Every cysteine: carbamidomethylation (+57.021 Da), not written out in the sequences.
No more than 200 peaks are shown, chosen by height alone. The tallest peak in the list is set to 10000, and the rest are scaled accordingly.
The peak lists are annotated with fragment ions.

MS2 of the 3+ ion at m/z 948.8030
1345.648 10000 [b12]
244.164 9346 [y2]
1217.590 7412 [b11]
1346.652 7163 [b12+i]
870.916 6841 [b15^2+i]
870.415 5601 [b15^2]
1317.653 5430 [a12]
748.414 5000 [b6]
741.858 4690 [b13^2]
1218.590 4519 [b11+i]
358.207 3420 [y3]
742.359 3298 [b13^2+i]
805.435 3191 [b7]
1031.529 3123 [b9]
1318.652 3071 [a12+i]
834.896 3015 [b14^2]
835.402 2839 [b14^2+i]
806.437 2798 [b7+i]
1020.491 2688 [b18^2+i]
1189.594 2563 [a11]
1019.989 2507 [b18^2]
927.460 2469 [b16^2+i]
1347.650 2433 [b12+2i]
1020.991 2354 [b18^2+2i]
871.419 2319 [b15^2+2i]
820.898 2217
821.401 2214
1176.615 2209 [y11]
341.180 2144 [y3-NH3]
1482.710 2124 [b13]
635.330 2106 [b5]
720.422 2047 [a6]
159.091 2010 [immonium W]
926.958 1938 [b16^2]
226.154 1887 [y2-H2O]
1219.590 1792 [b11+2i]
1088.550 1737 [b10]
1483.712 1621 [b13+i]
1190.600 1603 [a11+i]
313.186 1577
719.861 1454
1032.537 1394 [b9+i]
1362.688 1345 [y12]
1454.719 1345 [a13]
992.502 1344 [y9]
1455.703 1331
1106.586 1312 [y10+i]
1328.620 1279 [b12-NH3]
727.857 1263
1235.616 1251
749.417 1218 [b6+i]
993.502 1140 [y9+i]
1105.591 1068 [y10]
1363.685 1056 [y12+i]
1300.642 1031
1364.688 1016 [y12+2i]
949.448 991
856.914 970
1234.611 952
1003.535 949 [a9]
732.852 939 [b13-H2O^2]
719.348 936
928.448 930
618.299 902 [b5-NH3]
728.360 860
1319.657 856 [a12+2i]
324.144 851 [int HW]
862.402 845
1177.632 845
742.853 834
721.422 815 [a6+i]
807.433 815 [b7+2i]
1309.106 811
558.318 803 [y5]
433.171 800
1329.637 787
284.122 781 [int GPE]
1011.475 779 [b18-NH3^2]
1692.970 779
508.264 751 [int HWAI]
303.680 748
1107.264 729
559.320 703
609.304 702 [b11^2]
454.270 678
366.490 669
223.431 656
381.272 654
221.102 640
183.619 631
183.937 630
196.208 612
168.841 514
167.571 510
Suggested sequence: RLYAMIGPEGEQHWAIADFTSINPK
Reliability: high
Precursor error: -6.8 ppm
Bond coverage: 15 of 24
Source protein: Activator of Hsp90 ATPase 1 family protein (Fjoh_2147, A5FHZ1)
Observed mass: 2843.387 Da
Order not shown by the fragments: R1-M5, P8-E9, A17-D18, F19-T20, S21-I22, P24-K25

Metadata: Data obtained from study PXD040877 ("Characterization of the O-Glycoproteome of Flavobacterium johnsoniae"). In terms of species, the sample is from Flavobacterium johnsoniae UW101. Sample conditions: strain: UW101; material: soluble fraction; extract: SDS-PAGE gel bands, trypsin digest. Protein cleavage by trypsin. Which instrument? Orbitrap Fusion Lumos.